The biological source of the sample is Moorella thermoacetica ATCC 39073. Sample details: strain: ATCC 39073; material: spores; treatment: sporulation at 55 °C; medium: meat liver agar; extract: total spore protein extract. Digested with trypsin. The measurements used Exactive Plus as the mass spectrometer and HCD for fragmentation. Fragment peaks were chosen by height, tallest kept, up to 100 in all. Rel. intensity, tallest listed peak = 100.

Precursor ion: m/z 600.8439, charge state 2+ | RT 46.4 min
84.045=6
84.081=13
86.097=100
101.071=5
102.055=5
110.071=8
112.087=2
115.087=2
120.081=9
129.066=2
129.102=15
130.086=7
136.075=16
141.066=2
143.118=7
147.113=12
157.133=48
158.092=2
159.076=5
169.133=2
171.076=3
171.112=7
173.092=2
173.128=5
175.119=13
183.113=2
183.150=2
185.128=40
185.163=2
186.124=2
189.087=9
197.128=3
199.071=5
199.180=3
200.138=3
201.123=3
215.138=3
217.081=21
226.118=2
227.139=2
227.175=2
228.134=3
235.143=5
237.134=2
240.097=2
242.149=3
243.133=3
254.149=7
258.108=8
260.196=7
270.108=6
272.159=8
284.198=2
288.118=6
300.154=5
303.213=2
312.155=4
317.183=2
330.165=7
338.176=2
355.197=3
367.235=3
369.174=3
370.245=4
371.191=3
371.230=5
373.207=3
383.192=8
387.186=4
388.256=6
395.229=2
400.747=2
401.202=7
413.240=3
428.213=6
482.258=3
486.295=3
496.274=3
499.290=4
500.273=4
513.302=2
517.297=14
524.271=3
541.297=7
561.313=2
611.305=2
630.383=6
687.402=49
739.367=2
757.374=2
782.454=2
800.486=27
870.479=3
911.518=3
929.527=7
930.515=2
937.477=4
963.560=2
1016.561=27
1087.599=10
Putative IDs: {"LASELGIEQIK": "99%"}
Formula: C53H93N13O18; Calculated mass: 1199.6762 Da; Neutral mass: 1199.673 Da; Residues the ladder does not order: none
Ions assigned: 84.045 (imm. E-H2O), 84.081 (imm. K-NH3), 86.097 (imm. L/I), 101.071 (imm. Q), 102.055 (imm. E), 129.102 (y1-H2O), 130.086 (y1-NH3), 141.066 (int(AS-H2O)), 143.118 (int(LG-CO)), 147.113 (y1), 157.133 (a2), 159.076 (int(AS)), 171.112 (int(LG)), 185.128 (b2), 189.087 (int(SE-CO)), 199.071 (int(SE-H2O)), 215.138 (int(EL-CO)), 217.081 (int(SE)), 240.097 (int(EQ-H2O)), 242.149 (int(QI)), 243.133 (int(EL)), 254.149 (b3-H2O), 258.108 (int(EQ)), 260.196 (y2), 270.108 (int(ASE-H2O)), 272.159 (b3), 284.198 (int(LGI)), 288.118 (int(ASE)), 300.154 (int(ELG)), 312.155 (int(SEL-H2O)), 330.165 (int(SEL)), 370.245 (y3-H2O), 371.191 (int(IEQ)), 371.230 (y3-NH3), 373.207 (a4), 383.192 (b4-H2O), 387.186 (int(SELG)), 388.256 (y3), 400.747 (y7++), 401.202 (b4), 413.240 (int(ELGI)), 428.213 (int(GIEQ)), 496.274 (b5-H2O), 499.290 (y4-H2O), 500.273 (y4-NH3), 517.297 (y4), 630.383 (y5), 687.402 (y6), 800.486 (y7), 911.518 (y8-H2O), 929.527 (y8), 1016.561 (y9), 1087.599 (y10)